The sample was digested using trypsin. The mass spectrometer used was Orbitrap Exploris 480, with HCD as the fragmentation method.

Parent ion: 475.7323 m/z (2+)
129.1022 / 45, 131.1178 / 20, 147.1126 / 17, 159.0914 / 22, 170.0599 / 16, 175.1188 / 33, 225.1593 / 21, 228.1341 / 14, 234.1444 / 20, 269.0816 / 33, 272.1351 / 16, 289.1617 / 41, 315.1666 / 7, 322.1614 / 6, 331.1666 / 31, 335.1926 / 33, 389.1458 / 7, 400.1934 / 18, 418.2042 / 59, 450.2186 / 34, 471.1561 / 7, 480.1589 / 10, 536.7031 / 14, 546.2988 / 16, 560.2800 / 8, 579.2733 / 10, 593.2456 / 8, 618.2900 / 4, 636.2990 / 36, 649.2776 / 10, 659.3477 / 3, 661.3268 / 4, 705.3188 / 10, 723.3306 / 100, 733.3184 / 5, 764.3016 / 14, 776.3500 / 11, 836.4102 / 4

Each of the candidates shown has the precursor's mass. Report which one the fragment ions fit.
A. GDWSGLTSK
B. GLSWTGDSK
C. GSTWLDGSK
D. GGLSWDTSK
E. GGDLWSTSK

Answer: D

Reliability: 0.99
Assigned peaks:
129.1022 → y1-H2O
147.1126 → y1
159.0914 → W immonium
228.1341 → b3
234.1444 → y2
315.1666 → b4
335.1926 → y3
389.1458 → int(SWD)
450.2186 → y4
618.2900 → y5-H2O
636.2990 → y5
705.3188 → y6-H2O
723.3306 → y6
836.4102 → y7